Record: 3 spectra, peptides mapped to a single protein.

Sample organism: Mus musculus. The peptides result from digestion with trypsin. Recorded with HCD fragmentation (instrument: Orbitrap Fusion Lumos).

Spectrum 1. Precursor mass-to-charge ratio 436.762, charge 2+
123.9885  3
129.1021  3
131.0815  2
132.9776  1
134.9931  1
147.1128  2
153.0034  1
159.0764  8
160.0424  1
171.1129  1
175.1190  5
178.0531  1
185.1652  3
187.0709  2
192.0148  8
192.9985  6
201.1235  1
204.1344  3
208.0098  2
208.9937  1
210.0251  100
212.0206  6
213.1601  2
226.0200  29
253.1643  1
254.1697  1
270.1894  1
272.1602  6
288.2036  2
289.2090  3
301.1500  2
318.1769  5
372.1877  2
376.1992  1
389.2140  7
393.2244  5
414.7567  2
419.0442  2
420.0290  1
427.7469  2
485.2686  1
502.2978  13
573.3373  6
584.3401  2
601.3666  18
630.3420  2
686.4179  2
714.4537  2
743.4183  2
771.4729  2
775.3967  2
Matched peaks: 129.1021 -> y1-H2O; 131.0815 -> a2; 147.1128 -> y1; 159.0764 -> b2; 204.1344 -> y2; 272.1602 -> b3; 301.1500 -> y3-NH3; 318.1769 -> y3; 372.1877 -> y4-NH3; 389.2140 -> y4; 485.2686 -> y5-NH3; 502.2978 -> y5; 584.3401 -> y6-NH3; 601.3666 -> y6; 714.4537 -> y7; 771.4729 -> y8
Possible sequences:
- TGIVLANGK: 0.99

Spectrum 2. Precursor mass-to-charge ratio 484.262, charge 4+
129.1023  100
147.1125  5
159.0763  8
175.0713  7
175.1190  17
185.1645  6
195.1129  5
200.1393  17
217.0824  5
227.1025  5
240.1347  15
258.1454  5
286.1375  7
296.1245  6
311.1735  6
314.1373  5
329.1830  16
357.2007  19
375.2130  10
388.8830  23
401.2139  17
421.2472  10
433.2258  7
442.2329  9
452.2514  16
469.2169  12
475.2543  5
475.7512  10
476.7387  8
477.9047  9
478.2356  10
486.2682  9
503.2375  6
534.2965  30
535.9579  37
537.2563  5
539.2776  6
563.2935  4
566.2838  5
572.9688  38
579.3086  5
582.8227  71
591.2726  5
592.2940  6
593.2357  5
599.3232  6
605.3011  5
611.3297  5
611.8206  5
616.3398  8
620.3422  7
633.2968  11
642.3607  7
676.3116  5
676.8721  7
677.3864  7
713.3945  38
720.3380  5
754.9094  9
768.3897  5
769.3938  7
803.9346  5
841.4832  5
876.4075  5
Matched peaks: 175.1190 -> y1; 195.1129 -> int. PP; 200.1393 -> b2; 217.0824 -> int. SE; 227.1025 -> int. EP; 240.1347 -> int. KE-H2O; 258.1454 -> int. KE; 296.1245 -> int. EPS-H2O; 311.1735 -> b3-H2O; 314.1373 -> int. EPS; 329.1830 -> b3; 357.2007 -> y6^2+; 388.8830 -> y10^3+; 401.2139 -> y3; 421.2472 -> y7^2+; 442.2329 -> int. KEPS; 452.2514 -> int. EKPP; 534.2965 -> y9^2+; 535.9579 -> y14^3+; 582.8227 -> y10^2+; 611.3297 -> b11^2+; 616.3398 -> y5; 713.3945 -> y6; 754.9094 -> y13^2+; 841.4832 -> y7
Possible sequences:
- AKEPSEKPPEKPSKPER: 0.99

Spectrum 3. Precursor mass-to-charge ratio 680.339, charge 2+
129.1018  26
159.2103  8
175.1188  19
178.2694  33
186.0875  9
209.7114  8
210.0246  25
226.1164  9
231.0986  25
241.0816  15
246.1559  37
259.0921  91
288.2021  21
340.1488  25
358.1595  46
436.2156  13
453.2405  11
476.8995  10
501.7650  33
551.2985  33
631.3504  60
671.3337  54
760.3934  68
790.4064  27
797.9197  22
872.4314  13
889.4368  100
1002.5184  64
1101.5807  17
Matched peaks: 175.1188 -> y1; 231.0986 -> a2; 241.0816 -> b2-H2O; 246.1559 -> y2; 259.0921 -> b2; 340.1488 -> b3-H2O; 358.1595 -> b3; 436.2156 -> y8-H2O^2+; 501.7650 -> y9^2+; 551.2985 -> y10^2+; 631.3504 -> y6; 671.3337 -> precursor-H2O^2+; 760.3934 -> y7; 889.4368 -> y8; 1002.5184 -> y9; 1101.5807 -> y10
Possible sequences:
- EEVLEEGAKEAR: 0.99

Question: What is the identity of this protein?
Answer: Microtubule-associated protein 1A (Map1a, Q9QYR6).